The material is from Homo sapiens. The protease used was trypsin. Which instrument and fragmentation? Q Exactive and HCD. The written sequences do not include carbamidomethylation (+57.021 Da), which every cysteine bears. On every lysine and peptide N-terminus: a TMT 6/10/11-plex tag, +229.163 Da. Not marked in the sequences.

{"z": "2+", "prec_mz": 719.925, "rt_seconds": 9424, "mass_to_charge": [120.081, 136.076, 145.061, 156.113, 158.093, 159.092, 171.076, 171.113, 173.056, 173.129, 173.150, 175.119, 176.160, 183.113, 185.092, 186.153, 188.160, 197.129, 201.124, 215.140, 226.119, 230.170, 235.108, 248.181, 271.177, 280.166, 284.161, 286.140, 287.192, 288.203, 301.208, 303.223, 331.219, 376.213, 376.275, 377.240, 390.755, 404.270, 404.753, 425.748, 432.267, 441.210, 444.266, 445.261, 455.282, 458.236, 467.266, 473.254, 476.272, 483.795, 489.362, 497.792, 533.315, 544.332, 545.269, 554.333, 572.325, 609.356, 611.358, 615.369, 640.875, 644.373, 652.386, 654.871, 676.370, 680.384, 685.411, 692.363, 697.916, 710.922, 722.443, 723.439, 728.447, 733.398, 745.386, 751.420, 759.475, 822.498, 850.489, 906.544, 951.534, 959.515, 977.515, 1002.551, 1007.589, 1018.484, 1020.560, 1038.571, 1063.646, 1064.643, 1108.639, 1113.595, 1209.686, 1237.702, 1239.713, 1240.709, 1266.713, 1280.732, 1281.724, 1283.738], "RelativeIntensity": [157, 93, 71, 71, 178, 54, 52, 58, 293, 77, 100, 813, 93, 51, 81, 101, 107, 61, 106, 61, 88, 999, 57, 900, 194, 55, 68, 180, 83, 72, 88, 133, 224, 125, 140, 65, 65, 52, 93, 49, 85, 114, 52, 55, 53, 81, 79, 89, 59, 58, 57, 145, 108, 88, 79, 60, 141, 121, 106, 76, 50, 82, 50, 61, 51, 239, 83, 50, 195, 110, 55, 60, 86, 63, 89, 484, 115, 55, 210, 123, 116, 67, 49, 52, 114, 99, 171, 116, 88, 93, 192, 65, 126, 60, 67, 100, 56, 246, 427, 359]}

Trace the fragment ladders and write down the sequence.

Precursor (2+) at m/z 719.925: neutral mass 1437.835 Da.

We read the y series from the C-terminus, starting from water plus a proton (19.018):
y1 175.119: +156.101 = R
y2 288.203: +113.084 = L/I
y? 759.475: +471.272 = an open gap
y? 906.544: +147.069 = F
y? 1007.589: +101.045 = T
y? 1108.639: +101.050 = T
Taking the last y ion from MH+ leaves 330.20 = T with the terminal +229.16

b series from the N-terminal end, starting value H+ (1.007):
b1 331.219: +330.212 = T with the terminal +229.16
b2 432.267: +101.048 = T
b3 533.315: +101.048 = T
b4 680.384: +147.069 = F
b5 751.420: +71.036 = A
b6 850.489: +99.069 = V
b7 951.534: +101.045 = T
b8 1038.571: +87.037 = S
Beyond the last b ion, up to the whole peptide (MH+, less water): 382.26 = an open gap

Given the precursor mass, the b ion at 1038.571 and the y ion at 288.203 break bonds that are 113.08 apart: L/I

This spectrum was matched to TTTFAVTSILR, which has a computed mass of 1437.839 Da. The ladders do not distinguish L from I.

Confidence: 0.99
Matched peaks:
y1: 175.12
y2: 288.20
y7: 759.48
y8: 906.54
y9: 1007.59
y10: 1108.64
b1: 331.22
b2: 432.27
b3: 533.32
b4: 680.38
b5: 751.42
b6: 850.49
b7: 951.53
b8: 1038.57
y1-NH3: 158.09
y2-NH3: 271.18
y8-NH3 2+: 445.26
b8-H2O: 1020.56
a1: 303.22
a2: 404.27
a4: 652.39
a6: 822.50
parent-H2O 2+: 710.92
immonium F: 120.08
whole tag: 230.17